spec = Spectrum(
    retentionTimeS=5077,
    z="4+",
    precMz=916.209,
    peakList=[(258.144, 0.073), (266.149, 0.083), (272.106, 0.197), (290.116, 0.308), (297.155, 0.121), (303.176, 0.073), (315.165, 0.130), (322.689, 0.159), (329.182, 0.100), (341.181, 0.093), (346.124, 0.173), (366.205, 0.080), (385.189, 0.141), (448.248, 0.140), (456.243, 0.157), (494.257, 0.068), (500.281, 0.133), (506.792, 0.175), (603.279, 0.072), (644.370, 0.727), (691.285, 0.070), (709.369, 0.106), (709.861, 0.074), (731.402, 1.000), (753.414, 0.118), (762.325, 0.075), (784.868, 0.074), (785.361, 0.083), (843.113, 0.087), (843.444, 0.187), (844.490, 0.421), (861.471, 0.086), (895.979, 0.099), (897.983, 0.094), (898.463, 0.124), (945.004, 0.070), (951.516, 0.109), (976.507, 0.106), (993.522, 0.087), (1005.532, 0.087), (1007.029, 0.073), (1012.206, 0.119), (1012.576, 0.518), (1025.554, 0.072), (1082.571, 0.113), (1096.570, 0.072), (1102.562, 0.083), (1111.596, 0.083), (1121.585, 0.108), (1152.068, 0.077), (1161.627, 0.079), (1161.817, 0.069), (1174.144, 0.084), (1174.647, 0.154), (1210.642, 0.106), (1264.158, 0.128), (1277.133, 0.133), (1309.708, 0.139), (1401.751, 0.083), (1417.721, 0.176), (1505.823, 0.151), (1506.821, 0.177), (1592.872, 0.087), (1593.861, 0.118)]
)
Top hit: AMSLQC[+57.0215]APTEKPLSDTIKSPVVS[+79.9663]EPAISPVSSVR
Certainty: fairly confident
Runners-up: -
Modifications: carbamidomethylation on C6 and phosphorylation on S23
Theoretical neutral mass: 3660.8144 Da
Intensity explained: 59%
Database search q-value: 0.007
Protein match: Neurofilament protein (NF220, Q25388)
Location: 671-704
Precursor neutral mass: 3660.807 Da
Order taken from the database: A1-S3, L4-C6, P8-E24, P25-A26, P29-V30, S31-R34
What each peak is: 448.25 y4; 644.37 y6 +PV; 322.69 y6^2; 731.40 y7 +S; 366.21 y7^2; 844.49 y8 +I; 1012.58 y10 +PA; 506.79 y10^2; 290.12 b3 +AMS; 691.29 b6 +LQC[+57.0215]; 762.33 b7 +A; 1210.64 y12-98; 1309.71 y13-98; 1505.82 y15-98; 753.41 y15-98^2; 1592.87 y16-98; 1025.55 y20-98^2; 1174.14 y23-98^2; 1401.75 y27-98^2; 272.11 b3-18; 385.19 b4-18; 258.14 EK internal; 329.18 SLQ internal; 456.24 PTEK internal; 1174.65 y23-98^2 iso1; 1506.82 y15-98 iso1

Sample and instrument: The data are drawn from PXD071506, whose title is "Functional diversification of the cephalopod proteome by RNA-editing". Organisms in this study: Homo sapiens and Doryteuthis pealeii. The protein sample was treated with trypsin for digestion. The measurements used Orbitrap Exploris 480 as the mass spectrometer and HCD for fragmentation.